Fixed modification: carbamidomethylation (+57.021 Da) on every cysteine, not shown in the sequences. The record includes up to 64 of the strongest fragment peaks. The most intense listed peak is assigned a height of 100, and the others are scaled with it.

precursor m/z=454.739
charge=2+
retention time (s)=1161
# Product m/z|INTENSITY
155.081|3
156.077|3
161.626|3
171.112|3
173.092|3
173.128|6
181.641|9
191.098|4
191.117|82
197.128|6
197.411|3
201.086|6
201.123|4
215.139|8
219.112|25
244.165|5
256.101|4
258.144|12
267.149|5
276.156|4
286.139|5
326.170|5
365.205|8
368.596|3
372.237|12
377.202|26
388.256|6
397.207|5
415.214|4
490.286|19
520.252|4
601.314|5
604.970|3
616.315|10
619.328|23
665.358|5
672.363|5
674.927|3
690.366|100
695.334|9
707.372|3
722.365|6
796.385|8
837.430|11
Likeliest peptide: AFAEITEK
Estimated confidence: secure
Mods: none
Chemical formula: C41H65N9O14
Calculated monoisotopic mass: 907.4651 Da
Share of listed intensity explained: 68%
Protein match: Vacuolar protein 8 (VAC8, P39968)
Location: 70-77
Protein's organism: Saccharomyces cerevisiae
Precursor neutral mass: 907.463 Da
Order not fixed by the main ion series: E7-K8
Explained peaks: 173.092 -> int. AE-CO | 191.117 -> a2 | 197.128 -> int. IT-H2O | 201.086 -> int. AE | 215.139 -> int. IT | 219.112 -> b2 | 258.144 -> y2-H2O | 276.156 -> y2 | 377.202 -> y3 | 490.286 -> y4 | 601.314 -> y5-H2O | 619.328 -> y5 | 690.366 -> y6 | 837.430 -> y7

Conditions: Sample source (organism): Saccharomyces cerevisiae. Sample conditions: strain: BY4741; material: isolated vacuoles; genotype: wild type; time: stationary phase. Digestion was done with trypsin. Spectra were acquired by HCD fragmentation; the instrument was Orbitrap Eclipse.